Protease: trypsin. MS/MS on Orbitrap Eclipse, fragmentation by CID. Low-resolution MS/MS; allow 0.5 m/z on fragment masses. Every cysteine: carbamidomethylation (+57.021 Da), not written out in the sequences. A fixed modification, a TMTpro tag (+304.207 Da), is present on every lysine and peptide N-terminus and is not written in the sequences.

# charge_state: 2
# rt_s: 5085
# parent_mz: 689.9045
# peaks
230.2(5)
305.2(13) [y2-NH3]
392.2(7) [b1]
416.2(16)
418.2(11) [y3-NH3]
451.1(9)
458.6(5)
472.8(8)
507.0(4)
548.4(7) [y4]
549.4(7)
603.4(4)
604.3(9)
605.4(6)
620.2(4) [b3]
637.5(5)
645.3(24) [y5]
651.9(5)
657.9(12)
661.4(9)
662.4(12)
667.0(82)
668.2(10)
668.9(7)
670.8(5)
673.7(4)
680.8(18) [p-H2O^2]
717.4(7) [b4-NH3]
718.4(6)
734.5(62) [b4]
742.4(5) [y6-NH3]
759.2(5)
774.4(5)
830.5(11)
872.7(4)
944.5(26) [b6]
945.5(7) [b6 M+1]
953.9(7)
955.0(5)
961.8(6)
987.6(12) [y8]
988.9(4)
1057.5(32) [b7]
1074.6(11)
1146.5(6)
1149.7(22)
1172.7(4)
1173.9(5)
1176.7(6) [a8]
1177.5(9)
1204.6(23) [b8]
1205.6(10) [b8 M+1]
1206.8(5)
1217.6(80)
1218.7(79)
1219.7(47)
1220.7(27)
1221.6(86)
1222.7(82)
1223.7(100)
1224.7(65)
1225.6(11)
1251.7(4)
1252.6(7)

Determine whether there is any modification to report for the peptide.
Affirmative: formylation on S2.

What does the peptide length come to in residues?
9 residues long.

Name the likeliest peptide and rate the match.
{"SS[Formyl]LNPILFR": "90%"}

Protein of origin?
Dolichyl-diphosphooligosaccharide--protein glycosyltransferase 48 kDa subunit (Ddost, O54734), residues 175 to 183.

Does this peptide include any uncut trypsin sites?
No site was missed.